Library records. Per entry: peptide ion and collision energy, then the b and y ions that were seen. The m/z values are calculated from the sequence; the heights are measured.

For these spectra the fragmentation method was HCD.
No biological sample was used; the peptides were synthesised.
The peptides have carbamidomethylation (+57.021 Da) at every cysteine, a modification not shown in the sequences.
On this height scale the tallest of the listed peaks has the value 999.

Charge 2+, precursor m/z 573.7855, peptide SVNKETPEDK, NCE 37
  147.113 / 350 y1
  187.108 / 390 b2
  262.140 / 679 y2
  301.151 / 80 b3
  391.182 / 70 y3
  423.714 / 110 y7^2
  429.246 / 30 b4
  480.735 / 250 y8^2
  488.235 / 999 y4
  530.269 / 50 y9^2
  558.288 / 150 b5
  589.283 / 509 y5
  659.336 / 140 b6
  718.325 / 460 y6
  846.420 / 290 y7
  885.431 / 20 b8
  960.463 / 470 y8
  1000.458 / 40 b9

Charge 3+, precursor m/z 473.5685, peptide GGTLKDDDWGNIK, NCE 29
  115.050 / 60 b2
  147.113 / 150 y1
  216.098 / 60 b3
  260.197 / 90 y2
  309.174 / 50 y5^2
  374.240 / 60 y3
  431.261 / 999 y4
  545.762 / 220 y9^2
  572.304 / 10 b6
  602.304 / 140 y10^2
  617.341 / 350 y5
  652.828 / 90 y11^2
  687.331 / 30 b7
  732.367 / 50 y6
  802.358 / 190 b8
  847.394 / 30 y7
  962.421 / 100 y8
  1090.516 / 40 y9

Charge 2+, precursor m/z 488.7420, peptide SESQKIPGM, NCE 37
  150.058 / 190 y1
  207.080 / 100 y2
  217.082 / 539 b2
  304.133 / 999 y3
  417.217 / 90 y4
  432.173 / 60 b4
  545.312 / 80 y5
  560.267 / 60 b5
  673.352 / 230 b6
  760.402 / 30 y7

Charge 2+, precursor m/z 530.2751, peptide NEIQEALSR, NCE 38
  175.119 / 170 y1
  244.093 / 649 b2
  262.151 / 140 y2
  357.177 / 140 b3
  375.235 / 110 y3
  446.272 / 410 y4
  575.315 / 519 y5
  703.373 / 999 y6
  816.457 / 709 y7
  945.500 / 40 y8

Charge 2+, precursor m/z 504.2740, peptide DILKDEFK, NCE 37
  147.113 / 879 y1
  229.118 / 889 b2
  294.181 / 879 y2
  333.676 / 80 y5^2
  342.202 / 70 b3
  390.219 / 190 y6^2
  423.224 / 420 y3
  446.761 / 50 y7^2
  470.297 / 40 b4
  538.251 / 999 y4
  585.324 / 190 b5
  666.346 / 969 y5
  714.367 / 160 b6
  779.430 / 959 y6
  861.435 / 40 b7

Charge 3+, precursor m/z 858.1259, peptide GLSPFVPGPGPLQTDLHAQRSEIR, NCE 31
  171.113 / 21 b2
  175.119 / 53 y1
  258.145 / 21 b3
  288.203 / 74 y2
  502.266 / 32 b5
  504.278 / 11 y4
  555.312 / 53 y9^2
  601.334 / 63 b6
  727.379 / 11 y12^2
  832.447 / 21 y14^2
  860.958 / 32 y15^2
  909.483 / 63 b10
  937.995 / 63 y17^2
  956.999 / 21 b19^2
  986.522 / 999 y18^2
  1036.056 / 42 y19^2
  1109.617 / 84 y9
  1158.116 / 32 y21^2

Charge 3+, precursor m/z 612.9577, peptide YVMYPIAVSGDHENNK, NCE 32
  147.113 / 34 y1
  261.156 / 46 y2
  263.139 / 746 b2
  321.154 / 11 y5^2
  375.199 / 69 y3
  394.180 / 149 b3
  450.694 / 46 y8^2
  504.241 / 46 y4
  535.747 / 230 y10^2
  592.289 / 103 y11^2
  640.815 / 999 y12^2
  641.300 / 689 y5
  722.347 / 172 y13^2
  756.327 / 34 y6
  787.867 / 57 y14^2
  788.859 / 11 b14^2
  813.349 / 138 y7
  900.381 / 459 y8
  999.449 / 253 y9
  1070.486 / 436 y10
  1183.570 / 92 y11
  1280.623 / 161 y12

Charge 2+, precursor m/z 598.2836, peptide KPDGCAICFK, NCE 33
  147.113 / 320 y1
  226.155 / 270 b2
  294.181 / 380 y2
  315.139 / 20 b6^2
  341.182 / 150 b3
  371.681 / 20 b7^2
  398.203 / 20 b4
  451.697 / 20 b8^2
  454.212 / 589 y3
  525.231 / 60 b9^2
  534.236 / 679 y9^2
  558.234 / 50 b5
  567.296 / 160 y4
  629.271 / 160 b6
  638.333 / 130 y5
  742.355 / 300 b7
  798.364 / 60 y6
  855.385 / 430 y7
  902.386 / 220 b8
  970.412 / 460 y8
  1049.454 / 130 b9
  1067.465 / 999 y9